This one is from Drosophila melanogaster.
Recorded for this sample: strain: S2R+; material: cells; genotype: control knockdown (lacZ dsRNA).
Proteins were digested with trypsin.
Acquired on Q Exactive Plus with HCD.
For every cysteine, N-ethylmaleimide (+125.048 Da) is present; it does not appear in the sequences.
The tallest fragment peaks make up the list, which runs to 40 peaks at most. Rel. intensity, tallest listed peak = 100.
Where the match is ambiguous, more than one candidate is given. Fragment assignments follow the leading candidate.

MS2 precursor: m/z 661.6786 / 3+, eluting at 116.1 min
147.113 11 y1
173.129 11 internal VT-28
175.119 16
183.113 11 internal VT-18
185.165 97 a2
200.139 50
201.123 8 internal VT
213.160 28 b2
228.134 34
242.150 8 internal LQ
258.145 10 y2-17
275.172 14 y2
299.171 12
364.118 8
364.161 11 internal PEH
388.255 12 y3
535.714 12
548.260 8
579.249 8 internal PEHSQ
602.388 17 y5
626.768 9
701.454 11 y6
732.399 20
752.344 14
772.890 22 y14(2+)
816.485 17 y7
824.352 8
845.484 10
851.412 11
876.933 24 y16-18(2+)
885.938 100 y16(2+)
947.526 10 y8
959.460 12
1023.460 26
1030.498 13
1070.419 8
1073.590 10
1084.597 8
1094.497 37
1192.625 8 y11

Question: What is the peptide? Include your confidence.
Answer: VIPEHSQSGTMDVTLLQK, high, 99%

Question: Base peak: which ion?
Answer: That's y16(2+) at m/z 885.938, in other words the last 16 residues (PEHSQSGTMDVTLLQK), charge 2+.

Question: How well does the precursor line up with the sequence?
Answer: The error is -0.2 ppm, given a calculated m/z of 661.6787.

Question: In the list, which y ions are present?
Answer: y1, y2, y3, y5, y6, y7, y8, y11, y14 and y16.

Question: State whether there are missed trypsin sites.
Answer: None.